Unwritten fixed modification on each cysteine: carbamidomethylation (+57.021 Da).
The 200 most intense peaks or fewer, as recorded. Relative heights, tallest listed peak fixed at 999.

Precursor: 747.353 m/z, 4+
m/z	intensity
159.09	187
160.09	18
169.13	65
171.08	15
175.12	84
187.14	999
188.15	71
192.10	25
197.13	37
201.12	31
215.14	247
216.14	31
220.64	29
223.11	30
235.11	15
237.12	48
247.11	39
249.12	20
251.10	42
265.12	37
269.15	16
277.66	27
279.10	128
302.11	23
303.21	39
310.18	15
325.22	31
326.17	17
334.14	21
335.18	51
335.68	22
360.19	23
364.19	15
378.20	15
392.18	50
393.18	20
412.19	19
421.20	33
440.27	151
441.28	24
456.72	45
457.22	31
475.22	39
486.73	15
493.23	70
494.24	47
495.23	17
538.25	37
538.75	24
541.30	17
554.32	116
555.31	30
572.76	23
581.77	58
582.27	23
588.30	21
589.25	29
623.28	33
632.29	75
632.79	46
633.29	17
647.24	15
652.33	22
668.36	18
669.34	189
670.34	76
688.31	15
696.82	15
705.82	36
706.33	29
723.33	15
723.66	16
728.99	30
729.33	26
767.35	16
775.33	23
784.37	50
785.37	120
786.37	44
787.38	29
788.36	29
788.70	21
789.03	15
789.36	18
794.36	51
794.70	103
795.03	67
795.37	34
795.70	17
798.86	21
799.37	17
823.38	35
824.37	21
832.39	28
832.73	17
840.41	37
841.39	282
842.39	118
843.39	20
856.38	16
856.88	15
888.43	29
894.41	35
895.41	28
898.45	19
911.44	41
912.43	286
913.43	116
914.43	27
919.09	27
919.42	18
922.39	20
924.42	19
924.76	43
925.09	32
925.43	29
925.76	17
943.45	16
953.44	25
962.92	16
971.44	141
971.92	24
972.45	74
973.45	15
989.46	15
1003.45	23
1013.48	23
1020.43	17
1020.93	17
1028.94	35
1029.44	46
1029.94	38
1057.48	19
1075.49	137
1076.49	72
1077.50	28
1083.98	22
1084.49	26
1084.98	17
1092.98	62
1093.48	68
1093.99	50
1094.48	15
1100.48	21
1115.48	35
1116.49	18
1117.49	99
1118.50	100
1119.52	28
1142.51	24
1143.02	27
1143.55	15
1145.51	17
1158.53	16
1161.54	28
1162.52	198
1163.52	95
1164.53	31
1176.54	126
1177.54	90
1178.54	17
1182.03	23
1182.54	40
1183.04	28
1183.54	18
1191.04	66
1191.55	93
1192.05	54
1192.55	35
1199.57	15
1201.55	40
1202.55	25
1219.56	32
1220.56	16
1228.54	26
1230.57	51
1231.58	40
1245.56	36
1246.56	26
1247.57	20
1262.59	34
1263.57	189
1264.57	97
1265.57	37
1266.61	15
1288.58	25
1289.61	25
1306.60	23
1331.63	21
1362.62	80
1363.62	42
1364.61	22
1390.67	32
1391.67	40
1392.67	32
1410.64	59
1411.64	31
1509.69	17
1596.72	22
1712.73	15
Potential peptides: {"TLYDIPVKDTEDWFTSYAGDN(deam)NHKR": "good"}
PTMs: deamidation on N21
Calculated monoisotopic mass: 2985.3781 Da
Bonds covered: 21 of 24
From protein: YD repeat protein (Fjoh_0606, A5FMC0)
Residues: 2330-2354
Taxon: Flavobacterium johnsoniae
Fragment annotation:
a2	187.14
y8	912.43
y7	841.39
b2	215.14
y10	1162.52
y11	1263.57
y5	669.34
immonium W	159.09
y3	440.27
y9	1075.49
internal YD	279.10
y7 13C	842.39
y8 13C	913.43
y4	554.32
y20^3 13C	794.70
y11 13C	1264.57
y10 13C	1163.52
y20^2 13C	1191.55
y1	175.12
internal PVKDTE	670.34
y11^2	632.29
y9 13C	1076.49
a2 13C	188.15
b4	493.23
y18^2 13C	1093.48
y20^3 13C2	795.03
y20^2	1191.04
y18^2	1092.98
y12	1410.64
y10^2	581.77
y20^2 13C2	1192.05
y20^3	794.36
y5^2	335.18
internal LYD	392.18
y6	784.37
y18^2 13C2	1093.99
y17^2 13C	1029.44
y11^2 13C	632.79
y8^2	456.72
y23^3	924.76
internal SY	251.10
y20-NH3^2	1182.54
b12 13C	1391.67
b4-H2O	475.22
y2	303.21
y17^2 13C2	1029.94
y9^2	538.25
y11 13C2	1265.57
b2-H2O	197.13
y11-H2O	1245.56
y12^2	705.82
y17^2	1028.94
y20^2 13C3	1192.55
y8-H2O	894.41
y7-H2O	823.38
y20^3 13C3	795.37
y7^2	421.20
y11-H2O^2	623.28
b12	1390.67
y23^3 13C	925.09
b12 13C2	1392.67
y10 13C2	1164.53
y12 13C	1411.64
b2 13C	216.14
y8^2 13C	457.22
internal PVK	325.22
internal SY-CO	223.11
y18^3	728.99
y12^2 13C	706.33
y23^3 13C2	925.43
y3^2	220.64
y20-NH3^2 13C	1183.04
y9 13C2	1077.50
y4^2	277.66
y19^2 13C	1143.02
y8 13C2	914.43
y18-H2O^2 13C	1084.49
y11-H2O 13C	1246.56
y18^3 13C	729.33
y3 13C	441.28
y19^2	1142.51
y9^2 13C	538.75
y10^2 13C	582.27
b3-H2O	360.19
internal DW	302.11
y10-H2O^2	572.76
y18-H2O^2	1083.98
y5^2 13C	335.68
y13	1596.72
b5-H2O	588.30
y7-NH3	824.37
y13^2	798.86
internal LYD 13C	393.18
internal FT	249.12
y11-H2O 13C2	1247.57
y7 13C2	843.39
y7-H2O^2	412.19
y9-H2O	1057.48
immonium W 13C	160.09
y20-NH3^2 13C2	1183.54
y11^2 13C2	633.29
y13^2 13C	799.37
internal N(deam)NHK	495.23
y23^3 13C3	925.76
internal DIP	326.17
internal PVKDT	541.30
y14^2	856.38
y16-NH3^2	962.92
y4-NH3^2	269.15
y14^2 13C	856.88
y18^2 13C3	1094.48
internal YA	235.11
y12-H2O^2	696.82
b3	378.20

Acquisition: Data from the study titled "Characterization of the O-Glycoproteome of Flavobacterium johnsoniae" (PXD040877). This one is from Flavobacterium johnsoniae UW101. Conditions of this sample: strain: UW101; extract: SDS-PAGE gel bands, trypsin digest. The proteins were cleaved with trypsin. Instrument | Orbitrap Fusion Lumos.